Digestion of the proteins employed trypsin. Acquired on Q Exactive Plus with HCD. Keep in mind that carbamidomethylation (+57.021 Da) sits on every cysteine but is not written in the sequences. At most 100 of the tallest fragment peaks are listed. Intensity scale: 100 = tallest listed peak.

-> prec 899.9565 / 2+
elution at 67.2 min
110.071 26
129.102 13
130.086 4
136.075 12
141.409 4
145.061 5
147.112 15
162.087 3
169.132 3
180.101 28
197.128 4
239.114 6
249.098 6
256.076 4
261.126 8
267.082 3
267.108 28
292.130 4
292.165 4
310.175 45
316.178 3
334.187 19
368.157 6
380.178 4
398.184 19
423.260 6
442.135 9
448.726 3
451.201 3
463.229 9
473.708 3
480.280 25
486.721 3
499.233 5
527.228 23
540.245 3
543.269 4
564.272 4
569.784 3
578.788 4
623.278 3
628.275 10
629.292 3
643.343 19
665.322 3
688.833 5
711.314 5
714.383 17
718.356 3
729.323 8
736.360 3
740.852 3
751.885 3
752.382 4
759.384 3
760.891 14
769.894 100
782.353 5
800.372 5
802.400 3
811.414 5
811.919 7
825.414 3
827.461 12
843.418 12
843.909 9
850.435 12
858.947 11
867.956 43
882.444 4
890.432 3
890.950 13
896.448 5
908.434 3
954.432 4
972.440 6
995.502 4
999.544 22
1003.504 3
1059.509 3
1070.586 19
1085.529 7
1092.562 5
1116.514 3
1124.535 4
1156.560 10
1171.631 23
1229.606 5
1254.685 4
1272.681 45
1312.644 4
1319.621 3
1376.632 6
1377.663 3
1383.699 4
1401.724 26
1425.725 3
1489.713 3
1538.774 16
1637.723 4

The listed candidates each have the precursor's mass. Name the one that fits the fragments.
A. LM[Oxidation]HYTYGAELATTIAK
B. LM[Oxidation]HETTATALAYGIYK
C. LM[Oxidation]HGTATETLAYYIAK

Choice B, LM[Oxidation]HETTATALAYGIYK. Number of matched b and y ions: 7 for A, 32 for B and 7 for C.

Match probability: 99%
Fragment annotation: y_14²⁺ = 769.894, y_12 = 1272.681, y_2 = 310.175, p-CH4SO²⁺ = 867.956, internal HE = 267.108, y_13 = 1401.724, immonium H = 110.071, y_4 = 480.280, b_4 = 527.228, y_11 = 1171.631, y_9 = 999.544, y_10 = 1070.586, b_3-CH4SO = 334.187, b_3 = 398.184, y_5 = 643.343, y_6 = 714.383, y_14 = 1538.774, y_1 = 147.112, y_14-H2O²⁺ = 760.891, y_1-H2O = 129.102, p-H2O²⁺ = 890.950, immonium Y = 136.075, y_7 = 827.461, y_15²⁺ = 843.418, b_11 = 1156.560, b_5 = 628.275, b_4-CH4SO = 463.229, b_6 = 729.323, b_2 = 261.126, b_10 = 1085.529, y_15-CH4SO²⁺+i = 811.919, y_3 = 423.260, internal HE-H2O = 249.098, b_9 = 972.440, b_13 = 1376.632, internal HET = 368.157, internal HE-CO = 239.114, a_4 = 499.233, b_7 = 800.372, y_15-CH4SO²⁺ = 811.414, b_13²⁺ = 688.833, b_11-CH4SO = 1092.562, b_7-H2O = 782.353, b_6-H2O = 711.314, b_3-H2O = 380.178, b_2-CH4SO = 197.128, b_9-H2O = 954.432, y_2-H2O = 292.165, y_13-H2O = 1383.699, b_13-CH4SO = 1312.644, y_1-NH3 = 130.086, b_10²⁺ = 543.269, b_11²⁺ = 578.788, b_5-CH4SO = 564.272, internal AYG = 292.130, y_12-H2O = 1254.685, b_14-CH4SO = 1425.725, b_6-CH4SO = 665.322, b_14 = 1489.713, b_14-H2O²⁺ = 736.360, b_12 = 1319.621, b_11-H2O²⁺ = 569.784, b_8²⁺ = 451.201, b_9²⁺ = 486.721